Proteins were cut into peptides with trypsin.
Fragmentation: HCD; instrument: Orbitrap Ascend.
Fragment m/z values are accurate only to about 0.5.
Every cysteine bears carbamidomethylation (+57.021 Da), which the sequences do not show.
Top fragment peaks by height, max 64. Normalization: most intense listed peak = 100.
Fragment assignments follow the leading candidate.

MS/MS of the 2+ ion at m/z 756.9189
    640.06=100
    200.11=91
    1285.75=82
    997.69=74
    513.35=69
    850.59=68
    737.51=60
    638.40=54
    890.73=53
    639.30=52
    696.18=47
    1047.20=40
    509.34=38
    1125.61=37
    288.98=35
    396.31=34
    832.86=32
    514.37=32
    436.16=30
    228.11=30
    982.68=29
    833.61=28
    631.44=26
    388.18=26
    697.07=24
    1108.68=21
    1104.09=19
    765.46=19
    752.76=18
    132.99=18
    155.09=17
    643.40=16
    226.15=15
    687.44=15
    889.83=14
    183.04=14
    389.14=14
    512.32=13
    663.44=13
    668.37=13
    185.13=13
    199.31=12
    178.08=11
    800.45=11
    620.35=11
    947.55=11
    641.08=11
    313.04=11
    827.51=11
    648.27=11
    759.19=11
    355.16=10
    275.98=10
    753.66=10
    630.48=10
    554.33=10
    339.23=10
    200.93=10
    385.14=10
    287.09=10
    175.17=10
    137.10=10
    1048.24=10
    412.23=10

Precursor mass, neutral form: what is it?
1511.823 Da, from (m/z − 1.00728) × 2.

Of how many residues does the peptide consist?
It contains 13 residues.

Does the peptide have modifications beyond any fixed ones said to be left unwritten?
Yes, the following: a heavy SILAC label on K13.

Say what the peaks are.
ion	m/z
y1 +K[+8.0142]	155.09
y2 +A	226.15
y3 +L	339.23
y4 +G	396.31
y5 +I	509.34
y6 +E	638.40
y7 +V	737.51
y8 +L	850.59
y9 +F	997.69
y10 +Q	1125.61
y11 +C	1285.75
y11++	643.40
b2 +NI	228.11
b3 +C	388.18
b5 +QF	663.44
y1-H2O	137.10
y10-NH3	1108.68
a2	200.11

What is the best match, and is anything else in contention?
NICQFLVEIGLAK[+8.0142]
ID confidence: almost certain
Competing matches: none

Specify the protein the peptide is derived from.
Eukaryotic translation initiation factor 1 (EIF1, P41567), residues 92 to 104.

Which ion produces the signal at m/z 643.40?
At m/z 643.40 the ion is y11++, which denotes the last 11 residues (CQFLVEIGLAK), charge 2+.